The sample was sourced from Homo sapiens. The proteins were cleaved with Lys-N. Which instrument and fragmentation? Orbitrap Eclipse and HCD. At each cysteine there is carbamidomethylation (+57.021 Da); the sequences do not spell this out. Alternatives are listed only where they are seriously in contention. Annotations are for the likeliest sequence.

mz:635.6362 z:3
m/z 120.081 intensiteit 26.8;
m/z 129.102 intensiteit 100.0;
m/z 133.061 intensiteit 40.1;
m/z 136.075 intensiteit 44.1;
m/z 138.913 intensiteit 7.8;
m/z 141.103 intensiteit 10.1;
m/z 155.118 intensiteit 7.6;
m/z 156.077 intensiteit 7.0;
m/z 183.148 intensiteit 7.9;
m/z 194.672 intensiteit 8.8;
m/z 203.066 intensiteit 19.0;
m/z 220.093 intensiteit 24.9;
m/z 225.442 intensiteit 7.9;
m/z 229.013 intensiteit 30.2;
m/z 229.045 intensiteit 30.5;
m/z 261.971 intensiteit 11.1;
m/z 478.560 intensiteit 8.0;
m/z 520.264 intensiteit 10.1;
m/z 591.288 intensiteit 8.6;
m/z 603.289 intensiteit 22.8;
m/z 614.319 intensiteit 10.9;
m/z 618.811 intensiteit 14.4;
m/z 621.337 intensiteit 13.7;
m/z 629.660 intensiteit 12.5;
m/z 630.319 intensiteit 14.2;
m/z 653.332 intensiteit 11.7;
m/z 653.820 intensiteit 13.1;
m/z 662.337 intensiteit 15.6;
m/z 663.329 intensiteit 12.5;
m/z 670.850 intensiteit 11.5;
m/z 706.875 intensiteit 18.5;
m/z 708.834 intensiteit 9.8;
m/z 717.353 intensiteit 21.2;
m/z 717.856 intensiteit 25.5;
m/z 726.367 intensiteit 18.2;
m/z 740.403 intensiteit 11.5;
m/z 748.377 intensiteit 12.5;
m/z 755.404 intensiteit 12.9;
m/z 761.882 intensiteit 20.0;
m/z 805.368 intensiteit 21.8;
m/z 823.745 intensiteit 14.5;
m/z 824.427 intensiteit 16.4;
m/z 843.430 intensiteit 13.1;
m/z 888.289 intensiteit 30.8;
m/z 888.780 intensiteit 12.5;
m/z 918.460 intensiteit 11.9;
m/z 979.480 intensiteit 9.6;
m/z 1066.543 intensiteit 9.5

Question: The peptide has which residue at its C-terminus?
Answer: N (asparagine).

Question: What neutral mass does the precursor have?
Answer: It is 1903.887 Da, since (m/z − 1.00728) × 3 gives that value.

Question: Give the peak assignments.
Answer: 133.061 [y1+]; 136.075 [Imm-Y]; 203.066 [y2-NH3+]; 220.093 [y2+]; 614.319 [b5+]; 618.811 [b11++]; 653.332 [b12-H2O++]; 653.820 [b12-NH3++]; 662.337 [b12++]; 717.353 [b13-H2O++]; 717.856 [b13-NH3++]; 726.367 [b13++]; 761.882 [b14++]; 979.480 [b8+]

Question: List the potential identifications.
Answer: KEQLDIHDSLGSQAYSN
Match confidence: 99%

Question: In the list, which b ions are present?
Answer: b5, b8, b11, b12, b13 and b14.